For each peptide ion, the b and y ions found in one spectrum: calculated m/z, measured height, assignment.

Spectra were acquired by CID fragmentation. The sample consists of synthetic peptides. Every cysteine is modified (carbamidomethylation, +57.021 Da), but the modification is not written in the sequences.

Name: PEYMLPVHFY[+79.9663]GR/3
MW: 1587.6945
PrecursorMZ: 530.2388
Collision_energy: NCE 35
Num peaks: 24
175.12 2 y1
227.10 20 b2
311.62 2 y4++
380.15 28 y5++
390.17 8 b3
429.69 2 y6++
475.17 8 y3
478.21 46 y7++
484.24 15 b8++
521.21 50 b4
534.75 6 y8++
557.77 3 b9++
600.28 26 y9++
622.24 21 y4
634.29 10 b5
681.81 100 y10++
707.80 2 b11++
731.34 19 b6
746.33 23 y11++
759.30 10 y5
830.41 6 b7
858.37 1 y6
955.42 12 y7
1068.50 1 y8

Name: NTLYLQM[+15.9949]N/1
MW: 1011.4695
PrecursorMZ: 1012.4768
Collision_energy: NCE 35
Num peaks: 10
329.18 3 b3
408.15 42 y3
492.25 17 b4
521.24 61 y4
605.33 25 b5
684.30 88 y5
733.39 61 b6
797.39 40 y6
880.42 100 b7
898.43 24 y7

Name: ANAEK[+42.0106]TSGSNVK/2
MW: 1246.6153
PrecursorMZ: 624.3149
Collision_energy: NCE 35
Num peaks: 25
246.18 7 y2
257.12 2 b3
360.22 13 y3
372.68 2 b7++
386.17 4 b4
431.74 7 y8++
447.26 14 y4
496.26 11 y9++
501.73 2 b10++
504.28 39 y5
531.77 50 y10++
551.26 7 b11++
556.27 12 b5
588.80 3 y11++
591.31 76 y6
657.32 7 b6
692.36 100 y7
744.35 4 b7
801.37 1 b8
862.46 50 y8
888.41 2 b9
991.51 18 y9
1002.45 3 b10
1062.54 8 y10
1101.52 15 b11

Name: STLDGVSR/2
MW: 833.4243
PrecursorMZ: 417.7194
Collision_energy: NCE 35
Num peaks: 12
175.12 4 y1
189.09 36 b2
262.15 16 y2
302.17 6 b3
323.68 21 y6++
361.22 6 y3
374.20 4 y7++
474.22 3 b5
533.27 58 y5
573.29 8 b6
646.35 100 y6
660.32 1 b7

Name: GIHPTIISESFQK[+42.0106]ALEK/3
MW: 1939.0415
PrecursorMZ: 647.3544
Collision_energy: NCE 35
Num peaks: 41
276.16 18 y2
308.17 2 b3
310.18 1 b6++
315.69 2 y5++
366.72 3 b7++
379.72 8 y6++
389.24 24 y3
405.22 1 b4
410.24 4 b8++
453.26 16 y7++
460.28 32 y4
474.76 8 b9++
496.77 13 y8++
506.27 5 b5
518.28 19 b10++
561.30 8 y9++
591.81 23 b11++
604.81 20 y10++
619.36 23 b6
630.38 63 y5
655.84 6 b12++
661.35 1 y11++
717.90 3 y12++
732.44 24 b7
740.89 28 b13++
758.44 42 y6
768.42 4 y13++
776.41 48 b14++
816.95 5 y14++
819.47 12 b8
832.95 86 b15++
885.48 3 y15++
897.48 100 b16++
905.51 20 y7
942.02 2 y16++
948.51 16 b9
992.54 10 y8
1035.55 11 b10
1121.58 2 y9
1182.62 2 b11
1208.62 2 y10